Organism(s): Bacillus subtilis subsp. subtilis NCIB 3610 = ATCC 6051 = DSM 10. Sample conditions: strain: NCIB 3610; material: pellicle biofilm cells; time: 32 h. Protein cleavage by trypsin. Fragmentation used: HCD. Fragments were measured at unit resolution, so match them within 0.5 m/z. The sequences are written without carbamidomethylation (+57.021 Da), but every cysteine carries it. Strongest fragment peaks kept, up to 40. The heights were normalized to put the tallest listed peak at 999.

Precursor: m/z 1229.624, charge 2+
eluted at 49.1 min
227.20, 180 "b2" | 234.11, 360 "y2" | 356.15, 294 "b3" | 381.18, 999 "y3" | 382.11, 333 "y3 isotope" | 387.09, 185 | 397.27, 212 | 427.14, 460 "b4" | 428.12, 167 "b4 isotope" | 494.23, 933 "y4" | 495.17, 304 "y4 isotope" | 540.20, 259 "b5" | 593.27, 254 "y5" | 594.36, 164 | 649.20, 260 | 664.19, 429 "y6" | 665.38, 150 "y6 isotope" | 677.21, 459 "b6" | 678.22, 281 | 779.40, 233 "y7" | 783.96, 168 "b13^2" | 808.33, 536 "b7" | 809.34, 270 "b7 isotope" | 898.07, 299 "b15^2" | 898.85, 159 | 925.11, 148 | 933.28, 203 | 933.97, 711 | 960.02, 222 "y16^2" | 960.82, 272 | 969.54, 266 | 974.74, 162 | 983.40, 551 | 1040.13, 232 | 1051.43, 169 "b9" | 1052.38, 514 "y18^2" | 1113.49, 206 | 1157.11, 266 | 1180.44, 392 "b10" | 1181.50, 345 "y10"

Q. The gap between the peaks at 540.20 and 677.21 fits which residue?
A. The gap comes to 137.01. The residue that fits is histidine (H), residue mass 137.06.

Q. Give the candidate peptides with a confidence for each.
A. LIEALHMKDEPCEIDAVIFSK
Confidence: confident, 99%

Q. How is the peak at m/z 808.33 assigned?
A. The peak at m/z 808.33 is assigned to b7, which represents the first 7 residues (LIEALHM), charge 1+.

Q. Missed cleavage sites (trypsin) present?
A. 1 missed: after K8.

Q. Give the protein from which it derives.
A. ATP phosphoribosyltransferase regulatory subunit (hisZ, O34459), residues 317 to 337.

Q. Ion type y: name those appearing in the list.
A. y2, y3, y4, y5, y6, y7, y10, y16 and y18.